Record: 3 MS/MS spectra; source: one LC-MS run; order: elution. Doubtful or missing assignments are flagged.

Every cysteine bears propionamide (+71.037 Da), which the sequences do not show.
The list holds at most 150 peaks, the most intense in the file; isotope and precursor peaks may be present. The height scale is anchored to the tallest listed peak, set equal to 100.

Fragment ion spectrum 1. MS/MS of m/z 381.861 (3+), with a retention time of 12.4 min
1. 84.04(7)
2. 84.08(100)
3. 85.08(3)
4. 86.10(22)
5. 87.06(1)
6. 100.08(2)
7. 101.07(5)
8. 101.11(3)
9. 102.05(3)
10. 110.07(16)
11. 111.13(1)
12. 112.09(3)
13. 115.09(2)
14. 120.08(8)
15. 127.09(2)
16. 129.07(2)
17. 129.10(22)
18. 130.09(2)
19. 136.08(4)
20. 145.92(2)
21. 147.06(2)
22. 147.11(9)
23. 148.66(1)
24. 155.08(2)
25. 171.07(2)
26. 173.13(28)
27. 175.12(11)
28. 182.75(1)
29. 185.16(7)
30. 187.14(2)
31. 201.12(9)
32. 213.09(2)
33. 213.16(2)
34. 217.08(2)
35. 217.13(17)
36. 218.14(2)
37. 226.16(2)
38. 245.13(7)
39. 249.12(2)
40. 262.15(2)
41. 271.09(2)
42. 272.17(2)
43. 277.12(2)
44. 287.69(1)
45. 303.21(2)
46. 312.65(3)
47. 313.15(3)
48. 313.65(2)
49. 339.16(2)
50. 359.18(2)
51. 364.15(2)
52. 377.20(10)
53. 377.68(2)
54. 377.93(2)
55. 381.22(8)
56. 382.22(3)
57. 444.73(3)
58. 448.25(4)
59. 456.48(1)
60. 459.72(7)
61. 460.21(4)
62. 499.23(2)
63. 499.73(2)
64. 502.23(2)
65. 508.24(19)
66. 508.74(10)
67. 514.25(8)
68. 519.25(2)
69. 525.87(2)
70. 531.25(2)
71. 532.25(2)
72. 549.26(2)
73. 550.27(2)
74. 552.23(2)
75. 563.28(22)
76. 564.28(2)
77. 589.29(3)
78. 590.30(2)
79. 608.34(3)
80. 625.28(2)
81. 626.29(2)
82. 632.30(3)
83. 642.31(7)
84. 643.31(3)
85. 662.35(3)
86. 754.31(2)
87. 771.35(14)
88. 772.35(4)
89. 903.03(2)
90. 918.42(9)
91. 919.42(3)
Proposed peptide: KPFEQHW[Oxidation]R - leaning
Labelled peaks: 84.04 E-H2O immonium | 84.08 K-NH3 immonium | 85.08 K-NH3 immonium 13C | 101.07 Q immonium | 101.11 a1 | 102.05 E immonium | 110.07 H immonium | 112.09 R-NH3 immonium | 120.08 F immonium | 175.12 y1 | 226.16 b2 | 313.15 y4-NH3++ | 313.65 y4-NH3++ 13C | 339.16 y7+++ | 359.18 y2-H2O | 377.20 y2 | 459.72 y6++ | 499.23 y7-H2O++ | 502.23 int PFEQ | 508.24 y7++ | 508.74 y7++ 13C | 514.25 y3 | 625.28 y4-NH3 | 642.31 y4 | 643.31 y4 13C | 771.35 y5 | 772.35 y5 13C | 918.42 y6 | 919.42 y6 13C

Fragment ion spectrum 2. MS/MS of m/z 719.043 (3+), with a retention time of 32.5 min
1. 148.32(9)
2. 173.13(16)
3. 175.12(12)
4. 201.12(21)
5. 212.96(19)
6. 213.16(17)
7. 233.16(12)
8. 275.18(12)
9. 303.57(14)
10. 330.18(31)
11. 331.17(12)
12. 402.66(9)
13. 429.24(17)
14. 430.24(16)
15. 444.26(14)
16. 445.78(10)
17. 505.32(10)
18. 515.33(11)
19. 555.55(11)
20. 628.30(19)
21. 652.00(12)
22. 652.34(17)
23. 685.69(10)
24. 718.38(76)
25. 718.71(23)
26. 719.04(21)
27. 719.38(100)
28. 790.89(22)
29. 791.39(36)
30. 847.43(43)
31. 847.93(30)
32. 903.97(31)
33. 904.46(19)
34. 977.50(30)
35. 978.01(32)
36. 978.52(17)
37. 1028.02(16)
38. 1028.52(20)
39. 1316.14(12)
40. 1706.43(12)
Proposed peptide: VTFLLVDKETDKHHSEQK isolated at M+1 - fairly confident
Matched intensity: 53%
Residues whose order the peaks leave open: V6-H13, H14-E16, Q17-K18
Labelled peaks: 173.13 a2 | 201.12 b2 | 213.16 int LV | 275.18 y2 | 330.18 b3-H2O | 628.30 y5 | 685.69 y17+++ | 718.71 parent+++ | 719.04 parent+++ 13C | 790.89 y13++ | 791.39 y13++ 13C | 847.43 y14++ | 847.93 y14++ 13C | 903.97 y15++ | 904.46 y15++ 13C | 977.50 y16++ | 978.01 y16++ 13C | 978.52 y16++ 13C2 | 1028.02 y17++ | 1028.52 y17++ 13C

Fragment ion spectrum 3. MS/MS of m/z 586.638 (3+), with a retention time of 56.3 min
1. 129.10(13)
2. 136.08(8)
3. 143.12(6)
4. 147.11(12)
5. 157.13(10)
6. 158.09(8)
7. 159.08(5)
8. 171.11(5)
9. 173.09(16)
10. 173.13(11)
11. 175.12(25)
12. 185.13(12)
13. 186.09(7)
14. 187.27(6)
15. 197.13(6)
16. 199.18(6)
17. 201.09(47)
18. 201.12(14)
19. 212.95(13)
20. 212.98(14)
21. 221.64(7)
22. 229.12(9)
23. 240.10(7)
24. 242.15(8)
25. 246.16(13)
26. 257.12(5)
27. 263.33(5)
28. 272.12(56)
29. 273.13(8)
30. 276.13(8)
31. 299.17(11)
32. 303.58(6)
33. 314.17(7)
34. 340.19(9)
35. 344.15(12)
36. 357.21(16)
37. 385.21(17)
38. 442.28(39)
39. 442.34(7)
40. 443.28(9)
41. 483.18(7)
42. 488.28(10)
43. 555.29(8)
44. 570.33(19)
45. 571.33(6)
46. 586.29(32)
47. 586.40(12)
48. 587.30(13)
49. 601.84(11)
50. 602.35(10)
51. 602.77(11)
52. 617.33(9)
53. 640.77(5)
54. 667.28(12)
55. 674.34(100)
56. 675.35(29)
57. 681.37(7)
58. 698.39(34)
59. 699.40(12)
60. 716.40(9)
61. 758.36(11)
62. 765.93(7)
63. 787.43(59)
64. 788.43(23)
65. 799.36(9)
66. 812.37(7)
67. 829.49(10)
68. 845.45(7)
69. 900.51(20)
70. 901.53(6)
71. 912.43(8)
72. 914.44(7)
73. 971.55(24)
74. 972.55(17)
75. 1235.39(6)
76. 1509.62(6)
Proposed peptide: NAIQQEDLFQQPGLR isolated at M+1 - confident
Matched intensity: 19%
Residues whose order the peaks leave open: N1-A2, E6-D7, P12-L14
Labelled peaks: 158.09 a2 | 175.12 y1 | 186.09 b2 | 221.64 y4++ | 299.17 b3 | 442.28 y4 | 443.28 y4 13C | 555.29 b5 | 570.33 y5 | 681.37 y6-NH3 | 698.39 y6 | 699.40 y6 13C | 799.36 b7 | 845.45 y7 | 912.43 b8

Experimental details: The biological material was derived from Bos taurus. The sample: strain: German Holstein; material: kidney cortex and medulla; medium: total mixed ration, 15% crude protein. Protease: trypsin. MS used: Q Exactive HF.